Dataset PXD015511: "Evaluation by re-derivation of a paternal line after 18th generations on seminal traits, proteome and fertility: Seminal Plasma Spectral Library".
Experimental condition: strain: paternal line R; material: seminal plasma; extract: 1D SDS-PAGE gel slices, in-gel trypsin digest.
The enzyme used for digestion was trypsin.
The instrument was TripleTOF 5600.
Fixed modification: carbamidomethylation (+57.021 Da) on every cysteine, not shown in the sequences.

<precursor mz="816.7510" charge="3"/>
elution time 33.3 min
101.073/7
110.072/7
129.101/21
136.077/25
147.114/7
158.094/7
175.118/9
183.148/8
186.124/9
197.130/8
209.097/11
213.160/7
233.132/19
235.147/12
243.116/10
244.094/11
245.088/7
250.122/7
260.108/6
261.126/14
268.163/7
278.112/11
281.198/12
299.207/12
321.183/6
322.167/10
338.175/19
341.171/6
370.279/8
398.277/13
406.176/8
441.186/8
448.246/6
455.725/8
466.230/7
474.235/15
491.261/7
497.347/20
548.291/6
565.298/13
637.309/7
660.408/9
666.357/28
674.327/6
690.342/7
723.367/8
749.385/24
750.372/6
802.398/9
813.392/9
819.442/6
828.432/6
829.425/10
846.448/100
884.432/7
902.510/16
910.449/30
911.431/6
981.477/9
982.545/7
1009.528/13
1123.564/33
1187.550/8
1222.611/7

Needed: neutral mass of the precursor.
2447.231 Da, where the mass equals 3 times (m/z − 1.00728).

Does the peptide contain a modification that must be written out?
Yes, this peptide has oxidation on M15.

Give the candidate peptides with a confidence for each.
GKIVVYNQPYVNYPM(ox)TVQYR, almost certain

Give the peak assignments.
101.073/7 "?"
110.072/7 "?"
129.101/21 "?"
136.077/25 "immonium Y"
147.114/7 "?"
158.094/7 "y1-NH3"
175.118/9 "y1"
183.148/8 "?"
186.124/9 "b2"
197.130/8 "?"
209.097/11 "?"
213.160/7 "?"
233.132/19 "?"
235.147/12 "?"
243.116/10 "?"
244.094/11 "?"
245.088/7 "?"
250.122/7 "?"
260.108/6 "?"
261.126/14 "?"
268.163/7 "?"
278.112/11 "?"
281.198/12 "b3-H2O"
299.207/12 "b3"
321.183/6 "?"
322.167/10 "?"
338.175/19 "?"
341.171/6 "?"
370.279/8 "a4"
398.277/13 "b4"
406.176/8 "?"
441.186/8 "?"
448.246/6 "?"
455.725/8 "y7(2+)"
466.230/7 "?"
474.235/15 "internal PYVN"
491.261/7 "?"
497.347/20 "b5"
548.291/6 "y4-NH3"
565.298/13 "?"
637.309/7 "?"
660.408/9 "b6"
666.357/28 "y5"
674.327/6 "?"
690.342/7 "?"
723.367/8 "?"
749.385/24 "?"
750.372/6 "?"
802.398/9 "?"
813.392/9 "y6"
819.442/6 "?"
828.432/6 "?"
829.425/10 "?"
846.448/100 "y7-CH4SO"
884.432/7 "?"
902.510/16 "b8"
910.449/30 "y7"
911.431/6 "?"
981.477/9 "?"
982.545/7 "b9-NH3"
1009.528/13 "?"
1123.564/33 "y18-NH3(2+)"
1187.550/8 "y9"
1222.611/7 "?"

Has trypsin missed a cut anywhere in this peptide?
Uncut after K2; total 1.

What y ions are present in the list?
y1, y5, y6, y7 and y9.

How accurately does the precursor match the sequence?
Theoretical m/z = 816.7509, thus error = +0.2 ppm.

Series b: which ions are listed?
b2, b3, b4, b5, b6 and b8.